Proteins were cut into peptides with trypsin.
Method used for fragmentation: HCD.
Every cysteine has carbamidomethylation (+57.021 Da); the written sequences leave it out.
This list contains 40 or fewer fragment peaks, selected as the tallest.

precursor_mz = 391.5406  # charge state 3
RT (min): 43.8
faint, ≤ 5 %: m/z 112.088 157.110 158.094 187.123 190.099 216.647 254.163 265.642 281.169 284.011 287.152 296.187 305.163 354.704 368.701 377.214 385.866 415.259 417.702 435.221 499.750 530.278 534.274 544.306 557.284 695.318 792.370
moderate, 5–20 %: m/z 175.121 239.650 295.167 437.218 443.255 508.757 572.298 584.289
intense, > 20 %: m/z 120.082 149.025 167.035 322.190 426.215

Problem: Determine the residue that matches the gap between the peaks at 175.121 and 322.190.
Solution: Difference 147.069, in line with phenylalanine (F) (residue mass 147.068).

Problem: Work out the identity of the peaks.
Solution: 175.121 y1, 322.190 y2, 437.218 y3, 584.289 y4, 508.757 y7²⁺, 157.110 b2²⁺, 295.167 b4²⁺, 368.701 b5²⁺, 426.215 b6²⁺, 499.750 b7²⁺, 158.094 y1-NH3, 305.163 y2-NH3, 695.318 y5-H2O, 296.187 b2-NH3, 443.255 b3-NH3, 572.298 b4-NH3, 417.702 b6-NH3²⁺, 385.866 p-NH3³⁺, 112.088 immonium R-NH3, 120.082 immonium F

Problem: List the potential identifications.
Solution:
- RRFEFDFR (confidence 99%)

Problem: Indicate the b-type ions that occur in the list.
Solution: b2, b4, b5, b6 and b7.